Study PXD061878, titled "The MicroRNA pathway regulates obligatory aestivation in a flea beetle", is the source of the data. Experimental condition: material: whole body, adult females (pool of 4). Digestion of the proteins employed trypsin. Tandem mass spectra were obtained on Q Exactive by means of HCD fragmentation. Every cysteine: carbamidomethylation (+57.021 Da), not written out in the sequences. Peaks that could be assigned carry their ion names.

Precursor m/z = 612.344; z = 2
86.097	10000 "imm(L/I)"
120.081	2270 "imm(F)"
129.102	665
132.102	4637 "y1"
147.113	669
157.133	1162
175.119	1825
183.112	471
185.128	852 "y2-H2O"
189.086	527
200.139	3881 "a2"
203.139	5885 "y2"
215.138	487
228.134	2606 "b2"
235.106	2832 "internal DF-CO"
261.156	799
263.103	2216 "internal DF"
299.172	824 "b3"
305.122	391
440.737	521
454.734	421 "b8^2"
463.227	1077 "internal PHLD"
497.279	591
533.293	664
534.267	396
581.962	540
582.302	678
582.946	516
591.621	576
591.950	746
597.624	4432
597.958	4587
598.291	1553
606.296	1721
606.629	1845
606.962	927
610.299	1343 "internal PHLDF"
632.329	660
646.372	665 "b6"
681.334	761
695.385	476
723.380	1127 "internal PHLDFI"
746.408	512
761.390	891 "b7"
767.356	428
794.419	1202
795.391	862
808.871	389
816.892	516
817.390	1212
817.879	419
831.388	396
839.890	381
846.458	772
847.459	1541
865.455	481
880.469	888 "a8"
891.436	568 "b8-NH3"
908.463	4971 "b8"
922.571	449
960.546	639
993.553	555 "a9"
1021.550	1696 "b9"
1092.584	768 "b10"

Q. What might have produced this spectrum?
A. NLAPHLDFIAL [99%]

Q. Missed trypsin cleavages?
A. The peptide contains none.

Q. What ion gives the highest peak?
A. The signal at m/z 86.097 is annotated imm(L/I): the immonium ion of leucine or isoleucine.

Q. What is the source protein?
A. GH18 domain-containing protein (PSYICH_LOCUS14919, A0A9P0D8C6), residues 230 to 240.